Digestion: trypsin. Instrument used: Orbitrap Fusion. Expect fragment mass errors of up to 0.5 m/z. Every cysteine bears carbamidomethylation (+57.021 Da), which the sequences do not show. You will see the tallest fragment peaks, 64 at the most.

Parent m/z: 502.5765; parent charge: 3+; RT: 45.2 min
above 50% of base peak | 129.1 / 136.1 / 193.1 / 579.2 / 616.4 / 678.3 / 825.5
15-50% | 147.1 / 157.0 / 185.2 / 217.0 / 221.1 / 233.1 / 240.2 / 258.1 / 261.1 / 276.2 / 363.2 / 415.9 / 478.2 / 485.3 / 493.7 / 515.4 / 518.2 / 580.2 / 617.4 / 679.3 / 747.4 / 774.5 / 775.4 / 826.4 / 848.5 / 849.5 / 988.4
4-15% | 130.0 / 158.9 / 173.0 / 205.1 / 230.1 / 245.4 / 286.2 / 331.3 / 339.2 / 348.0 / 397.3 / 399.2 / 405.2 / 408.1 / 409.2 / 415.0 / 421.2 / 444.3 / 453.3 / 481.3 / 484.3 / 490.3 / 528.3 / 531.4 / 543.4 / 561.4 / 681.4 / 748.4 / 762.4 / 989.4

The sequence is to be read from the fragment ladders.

For the precursor at m/z 502.5765 in charge state 3+, the neutral mass is 1504.708 Da.

Here is the y series, read from the C-terminus and starting from water plus a proton (19.018):
y1 147.1: +128.1 = K/Q
y2 276.2: +129.1 = E
y3 363.2: +87.0 = S
y4 478.2: +115.0 = D
y5 579.2: +101.0 = T
y6 678.3: +99.1 = V
y7 825.5: +147.2 = F
y8 988.4: +162.9 = Y
MH+ - last y ion: 517.3 = a gap of unknown composition

b series, reading in from the N-terminus, initial value a proton (1.007):
b2 221.1: +220.1 = possibly G + Y (order not shown)
b4 421.2: +200.1 = possibly A + E, or L/I + S, or T + V (order not shown)
b5 518.2: +97.0 = P
b6 681.4: +163.2 = Y

Partial sequence: (220.1 Da)(200.1 Da)PYFVTDSE(K/Q).

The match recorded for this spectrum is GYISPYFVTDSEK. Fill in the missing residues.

220.1: GY, 220.085 by calculation
200.1: IS, 200.116 by calculation
Peptide mass: 1504.709 Da (calculated).

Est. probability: 0.99
Assignments: 129.1 -> y1-18 | 136.1 -> immonium Y | 147.1 -> y1 | 193.1 -> a2 | 221.1 -> b2 | 258.1 -> y2-18 | 276.2 -> y2 | 363.2 -> y3 | 421.2 -> b4 | 478.2 -> y4 | 518.2 -> b5 | 543.4 -> y9^2+ | 579.2 -> y5 | 580.2 -> y5 13C | 678.3 -> y6 | 679.3 -> y6 13C | 681.4 -> b6 | 825.5 -> y7 | 826.4 -> y7 13C | 988.4 -> y8 | 989.4 -> y8 13C